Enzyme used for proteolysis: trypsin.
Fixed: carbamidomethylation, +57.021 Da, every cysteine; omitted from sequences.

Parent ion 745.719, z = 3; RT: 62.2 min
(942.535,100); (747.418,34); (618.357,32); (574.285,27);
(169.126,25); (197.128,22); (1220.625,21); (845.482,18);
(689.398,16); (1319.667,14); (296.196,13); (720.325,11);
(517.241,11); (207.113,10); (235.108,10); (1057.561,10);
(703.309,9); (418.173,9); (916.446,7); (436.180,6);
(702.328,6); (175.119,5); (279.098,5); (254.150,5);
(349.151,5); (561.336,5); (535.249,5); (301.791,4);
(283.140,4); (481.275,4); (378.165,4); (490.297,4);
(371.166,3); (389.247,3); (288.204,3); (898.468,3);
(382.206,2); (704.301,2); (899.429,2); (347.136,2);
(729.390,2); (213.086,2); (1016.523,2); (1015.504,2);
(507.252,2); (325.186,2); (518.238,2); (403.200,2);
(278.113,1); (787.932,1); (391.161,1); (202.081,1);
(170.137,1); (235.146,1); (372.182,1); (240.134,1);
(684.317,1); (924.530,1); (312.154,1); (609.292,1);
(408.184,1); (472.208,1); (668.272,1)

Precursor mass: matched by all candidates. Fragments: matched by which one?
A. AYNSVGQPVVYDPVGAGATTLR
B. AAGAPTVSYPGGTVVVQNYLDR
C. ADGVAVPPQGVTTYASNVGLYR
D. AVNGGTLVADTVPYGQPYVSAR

A

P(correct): 99%
Peak annotations: 175.119 [y1]; 197.128 [PV internal]; 202.081 [NS internal]; 207.113 [a2]; 213.086 [DP internal]; 235.108 [b2]; 254.150 [PVG internal]; 278.113 [YN internal]; 279.098 [YD internal]; 283.140 [GQP internal]; 288.204 [y2]; 296.196 [PVV internal]; 312.154 [DPV internal]; 325.186 [QPV internal]; 349.151 [b3]; 378.165 [VYD internal]; 382.206 [VGQP internal]; 389.247 [y3]; 408.184 [a4]; 418.173 [b4-H2O]; 436.180 [b4]; 490.297 [y4]; 507.252 [a5]; 517.241 [b5-H2O]; 535.249 [b5]; 561.336 [y5]; 574.285 [PVVYD internal]; 618.357 [y6]; 689.398 [y7]; 702.328 [b7-H2O]; 703.309 [b7-NH3]; 720.325 [b7]; 729.390 [y8-NH3]; 845.482 [y9]; 899.429 [b9-NH3]; 916.446 [b9]; 924.530 [y10-H2O]; 942.535 [y10]; 1015.504 [b10]; 1057.561 [y11]; 1220.625 [y12]